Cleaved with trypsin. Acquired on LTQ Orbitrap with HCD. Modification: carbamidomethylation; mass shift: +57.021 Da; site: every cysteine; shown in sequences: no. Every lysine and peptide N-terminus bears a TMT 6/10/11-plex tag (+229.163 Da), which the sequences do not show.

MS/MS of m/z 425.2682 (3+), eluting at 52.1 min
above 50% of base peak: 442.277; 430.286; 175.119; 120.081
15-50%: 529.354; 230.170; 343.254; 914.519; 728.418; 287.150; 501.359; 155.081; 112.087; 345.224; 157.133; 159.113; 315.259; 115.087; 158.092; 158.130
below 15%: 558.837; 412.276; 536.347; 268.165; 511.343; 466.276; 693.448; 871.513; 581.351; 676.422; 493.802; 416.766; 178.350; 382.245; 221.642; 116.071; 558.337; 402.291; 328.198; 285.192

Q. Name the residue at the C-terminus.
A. R = arginine.

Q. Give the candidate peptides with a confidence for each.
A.
1) ISVFRPGLR 99%

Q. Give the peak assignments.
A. 112.087 immonium R-NH3, 120.081 immonium F, 155.081 internal-PG, 158.092 y1-NH3, 175.119 y1, 221.642 y4 2+, 230.170 tag ion, 268.165 internal-PGL, 315.259 a1, 328.198 y3-NH3, 343.254 b1, 345.224 y3, 402.291 a2, 412.276 b2-H2O, 416.766 b5 2+, 430.286 b2, 442.277 y4, 466.276 y8 2+, 493.802 b7 2+, 501.359 a3, 511.343 b3-H2O, 529.354 b3, 581.351 y5-NH3, 676.422 b4, 728.418 y6-NH3, 914.519 y8-NH3

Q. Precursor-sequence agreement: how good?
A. The calculated value is m/z 425.2696, and the resulting error is -3.3 ppm.

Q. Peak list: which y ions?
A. y1, y3, y4 and y8.

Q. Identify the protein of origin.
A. Single-stranded DNA-binding protein, mitochondrial (SSBP1, Q04837, Homo sapiens), residues 87 to 95; it is shared, with other genes numbering 1.

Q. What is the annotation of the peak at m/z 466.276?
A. At m/z 466.276 the ion is y8 2+, which denotes the last 8 residues (SVFRPGLR), charge 2+.